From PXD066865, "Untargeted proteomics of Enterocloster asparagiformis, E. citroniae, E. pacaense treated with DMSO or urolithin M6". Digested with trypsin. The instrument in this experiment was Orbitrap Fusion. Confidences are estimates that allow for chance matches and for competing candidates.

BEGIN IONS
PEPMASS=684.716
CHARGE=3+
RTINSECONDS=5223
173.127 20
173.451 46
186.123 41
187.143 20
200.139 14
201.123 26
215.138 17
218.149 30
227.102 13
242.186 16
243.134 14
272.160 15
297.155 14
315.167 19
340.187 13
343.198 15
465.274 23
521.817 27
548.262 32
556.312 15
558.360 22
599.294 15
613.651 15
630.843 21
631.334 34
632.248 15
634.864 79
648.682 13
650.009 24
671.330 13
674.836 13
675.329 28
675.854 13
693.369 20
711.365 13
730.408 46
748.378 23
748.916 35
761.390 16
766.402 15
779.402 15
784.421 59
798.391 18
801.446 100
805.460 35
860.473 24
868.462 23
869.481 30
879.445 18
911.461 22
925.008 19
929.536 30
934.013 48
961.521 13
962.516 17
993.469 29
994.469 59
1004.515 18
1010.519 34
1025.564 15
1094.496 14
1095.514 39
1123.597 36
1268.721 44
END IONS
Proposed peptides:
#1 GKEQIEVPELKAGDIGAVAK (confidence 0.99)
Chemical formula: C90H154N24O30
Monoisotopic mass: 2051.1263 Da
Matched intensity: 56%
Bond coverage: 12 of 19
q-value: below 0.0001
From protein: Putative translation elongation factor G (CLOSTASPAR_05682, C0D8T3)
Observed mass: 2051.126 Da
Residues whose order the peaks leave open: G1-K2, E6-V7, P8-E9, G13-D14, I15-A17, A19-K20
Assignments:
b(2)	186.123
y(2)-H2O	200.139
y(2)-NH3	201.123
int(IE-CO)	215.138
y(2)	218.149
int(PE)	227.102
int(LK)	242.186
int(IE)	243.134
b(3)-H2O	297.155
b(3)	315.167
int(PEL)	340.187
y(10)²⁺	465.274
y(11)²⁺	521.817
b(5)	556.312
y(6)	558.360
y(13)²⁺	634.864
y(8)	730.408
y(15)²⁺	748.916
b(7)-H2O	766.402
b(7)	784.421
y(9)	801.446
y(16)²⁺	805.460
b(17)²⁺	868.462
y(17)²⁺	869.481
y(18)-H2O²⁺	925.008
y(10)	929.536
y(18)²⁺	934.013
b(9)	1010.519
b(10)	1123.597
y(13)	1268.721